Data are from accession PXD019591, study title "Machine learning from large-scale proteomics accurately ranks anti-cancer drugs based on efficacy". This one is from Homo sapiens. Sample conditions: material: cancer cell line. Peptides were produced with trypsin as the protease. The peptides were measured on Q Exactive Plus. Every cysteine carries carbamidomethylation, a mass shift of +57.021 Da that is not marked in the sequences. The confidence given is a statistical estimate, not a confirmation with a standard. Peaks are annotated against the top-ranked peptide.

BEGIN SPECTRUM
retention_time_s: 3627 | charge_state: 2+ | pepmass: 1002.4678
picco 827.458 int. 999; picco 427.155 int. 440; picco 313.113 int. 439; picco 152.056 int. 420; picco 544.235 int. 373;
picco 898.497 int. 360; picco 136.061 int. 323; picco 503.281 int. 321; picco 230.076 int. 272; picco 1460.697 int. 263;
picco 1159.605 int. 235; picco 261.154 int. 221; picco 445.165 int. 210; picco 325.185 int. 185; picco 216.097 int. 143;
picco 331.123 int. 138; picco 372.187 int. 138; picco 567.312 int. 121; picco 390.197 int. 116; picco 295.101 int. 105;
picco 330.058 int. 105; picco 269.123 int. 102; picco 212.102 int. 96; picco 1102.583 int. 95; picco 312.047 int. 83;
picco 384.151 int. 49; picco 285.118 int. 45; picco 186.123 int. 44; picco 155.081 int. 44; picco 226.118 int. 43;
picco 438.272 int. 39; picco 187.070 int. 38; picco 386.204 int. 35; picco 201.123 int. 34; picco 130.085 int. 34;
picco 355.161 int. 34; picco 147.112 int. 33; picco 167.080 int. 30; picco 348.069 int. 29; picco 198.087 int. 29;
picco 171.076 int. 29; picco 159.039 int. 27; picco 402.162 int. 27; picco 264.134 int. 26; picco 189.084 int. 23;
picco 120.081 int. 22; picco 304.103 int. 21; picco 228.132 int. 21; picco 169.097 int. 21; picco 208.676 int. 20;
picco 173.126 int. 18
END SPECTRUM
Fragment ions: 147.112 is y1, 261.154 is y2, 390.197 is y3, 503.281 is y4, 827.458 is y7, 898.497 is y8, 1102.583 is y10, 1159.605 is y11, 1460.697 is y14, 159.039 is b1, 230.076 is b2, 331.123 is b3, 445.165 is b4, 544.235 is b5, 130.085 is y1-NH3, 372.187 is y3-H2O, 313.113 is b3-H2O, 427.155 is b4-H2O, 169.097 is internal AP, 187.070 is internal EG, 198.087 is internal TN-H2O, 212.102 is internal PN, 216.097 is internal TN, 228.132 is internal NI, 325.185 is internal PNI, 386.204 is internal ATNV, 438.272 is internal PNIL, 567.312 is internal PNILE, 120.081 is imm. F
Candidate sequences:
  [Carbamyl]-DATNVGDEGGFAPNILENK: good
Formula: C84H130N24O33; Precursor error: -1.1 ppm; Species: Homo sapiens